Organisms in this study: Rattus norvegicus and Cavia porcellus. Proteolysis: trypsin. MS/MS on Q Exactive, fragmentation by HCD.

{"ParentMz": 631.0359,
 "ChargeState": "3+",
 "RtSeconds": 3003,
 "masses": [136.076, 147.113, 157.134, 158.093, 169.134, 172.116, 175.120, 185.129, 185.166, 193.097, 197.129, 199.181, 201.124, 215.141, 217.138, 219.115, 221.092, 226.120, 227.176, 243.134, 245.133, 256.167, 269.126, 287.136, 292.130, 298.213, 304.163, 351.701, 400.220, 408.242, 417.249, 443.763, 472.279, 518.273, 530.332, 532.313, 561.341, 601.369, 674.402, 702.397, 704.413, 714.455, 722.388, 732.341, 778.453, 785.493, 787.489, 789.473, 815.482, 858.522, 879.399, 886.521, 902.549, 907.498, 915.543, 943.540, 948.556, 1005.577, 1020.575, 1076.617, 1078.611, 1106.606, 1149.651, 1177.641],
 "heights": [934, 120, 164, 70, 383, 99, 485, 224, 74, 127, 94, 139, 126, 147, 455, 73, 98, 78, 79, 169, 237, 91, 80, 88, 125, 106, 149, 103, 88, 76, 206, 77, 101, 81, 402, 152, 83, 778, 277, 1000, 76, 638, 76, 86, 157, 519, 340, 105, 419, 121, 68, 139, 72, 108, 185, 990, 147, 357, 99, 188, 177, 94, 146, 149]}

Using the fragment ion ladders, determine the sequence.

With m/z 631.0359 and charge 3+, the precursor has a neutral mass of 1890.086 Da.

y series (read from the C-terminus; start 19.018, water plus a proton):
y1 175.120: +156.102 = R
y2 304.163: +129.043 = E
y3 417.249: +113.086 = L/I
y4 530.332: +113.083 = L/I
y5 601.369: +71.037 = A
y6 714.455: +113.086 = L/I
y7 785.493: +71.038 = A
y8 948.556: +163.063 = Y
y9 1005.577: +57.021 = G
y10 1076.617: +71.040 = A
How far from the last y ion to MH+? 814.48 = residues not identified by this step

Start at 1.007 (a proton) and follow the b series from the N-terminus:
b ion 518.273: +517.266 = residues not identified by this step
b ion 702.397: +184.124 = a gap consistent with A + L/I
b ion 815.482: +113.085 = L/I
b ion 886.521: +71.039 = A
b ion 943.540: +57.019 = G
b ion 1106.606: +163.066 = Y
b ion 1177.641: +71.035 = A

Result: <gap 517.266><gap 184.124>LAGYALALLER, incomplete where a mass is shown. I and L are not distinguished.

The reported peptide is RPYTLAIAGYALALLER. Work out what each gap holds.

RPYT accounts for the 517.266 gap (calc. 517.265).
LA accounts for the 184.124 gap (calc. 184.121).
The peptide's calculated mass is 1890.073 Da.

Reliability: very high
Fragment annotation: 175.120 (y1 +R), 304.163 (y2 +E), 417.249 (y3 +L), 530.332 (y4 +L), 601.369 (y5 +A), 714.455 (y6 +L), 785.493 (y7 +A), 948.556 (y8 +Y), 1005.577 (y9 +G), 1076.617 (y10 +A), 518.273 (b4), 702.397 (b6 +LA), 351.701 (b6++), 815.482 (b7 +I), 408.242 (b7++), 886.521 (b8 +A), 443.763 (b8++), 943.540 (b9 +G), 472.279 (b9++), 1106.606 (b10 +Y), 1177.641 (b11 +A), 158.093 (y1-NH3), 287.136 (y2-NH3), 400.220 (y3-NH3), 674.402 (a6), 787.489 (a7), 858.522 (a8), 915.543 (a9), 1078.611 (a10), 1149.651 (a11), 157.134 (int(LA-CO)), 185.129 (int(LA)), 193.097 (int(GY-CO)), 197.129 (int(TL-H2O)), 199.181 (int(LL-CO)), 215.141 (int(TL)), 221.092 (int(GY)), 227.176 (int(LL)), 243.134 (int(LE)), 256.167 (int(AIA)), 292.130 (int(AGY)), 298.213 (int(LAI)), 136.076 (immonium Y)